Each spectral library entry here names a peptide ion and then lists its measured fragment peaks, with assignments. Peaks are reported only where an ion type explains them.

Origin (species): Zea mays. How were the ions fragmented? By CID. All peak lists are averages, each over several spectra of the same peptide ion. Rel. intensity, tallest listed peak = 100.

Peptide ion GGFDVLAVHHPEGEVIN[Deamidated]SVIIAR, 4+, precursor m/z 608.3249
359.234=63 (y3)
377.141=32 (b4)
448.215=24 (a5)
472.316=100 (y4)
476.207=13 (b5)
571.384=59 (y5)
625.310=20 (PEGEVI internal)
632.327=13 (a7)
658.415=32 (y6)
660.328=16 (b7)
723.335=83 (b14++)
759.380=36 (b8)
772.869=72 (b15++)
773.440=100 (y7)
829.416=14 (b16++)
829.917=22 (b16++ isotope)
886.529=15 (y8)
921.436=27 (b18-H2O++)
930.443=16 (b18++)
1033.525=24 (b10)
Certainty: 99%

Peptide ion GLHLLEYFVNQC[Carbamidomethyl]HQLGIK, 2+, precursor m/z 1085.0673
421.249=56 (b4)
534.331=22 (b5)
558.360=12 (y5)
663.374=27 (b6)
695.405=12 (y6)
826.442=100 (b7)
973.506=21 (b8)
983.486=26 (y8)
1012.013=20 (b17++)
1072.567=67 (b9)
1076.556=12 (parent-NH3++)
1077.061=23 (parent-NH3++ isotope)
1186.614=12 (b10)
1196.599=15 (y10)
Certainty: 98%